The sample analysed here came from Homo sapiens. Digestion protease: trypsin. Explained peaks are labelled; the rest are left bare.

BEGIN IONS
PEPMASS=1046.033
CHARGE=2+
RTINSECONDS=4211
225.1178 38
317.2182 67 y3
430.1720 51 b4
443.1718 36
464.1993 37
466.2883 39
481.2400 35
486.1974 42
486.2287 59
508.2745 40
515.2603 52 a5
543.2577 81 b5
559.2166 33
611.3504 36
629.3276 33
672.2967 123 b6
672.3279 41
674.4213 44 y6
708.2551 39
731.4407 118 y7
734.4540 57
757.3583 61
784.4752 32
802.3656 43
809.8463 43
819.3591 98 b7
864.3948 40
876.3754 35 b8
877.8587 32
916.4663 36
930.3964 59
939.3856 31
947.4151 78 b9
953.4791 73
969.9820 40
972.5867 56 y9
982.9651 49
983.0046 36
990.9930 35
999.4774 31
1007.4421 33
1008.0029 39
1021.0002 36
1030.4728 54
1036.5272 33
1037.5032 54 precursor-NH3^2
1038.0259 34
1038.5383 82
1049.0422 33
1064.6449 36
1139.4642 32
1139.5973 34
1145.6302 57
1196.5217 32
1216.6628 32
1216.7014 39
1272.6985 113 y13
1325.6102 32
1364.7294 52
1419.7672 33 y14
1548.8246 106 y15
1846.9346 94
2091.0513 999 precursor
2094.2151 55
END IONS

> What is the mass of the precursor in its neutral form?
Taking the proton mass 1.00728 off the m/z and then multiplying by 2 gives 2090.051 Da.

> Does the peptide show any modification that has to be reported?
No, none.

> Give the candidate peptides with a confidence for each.
GWGELEFGAGDLQGPLFGLK - 99%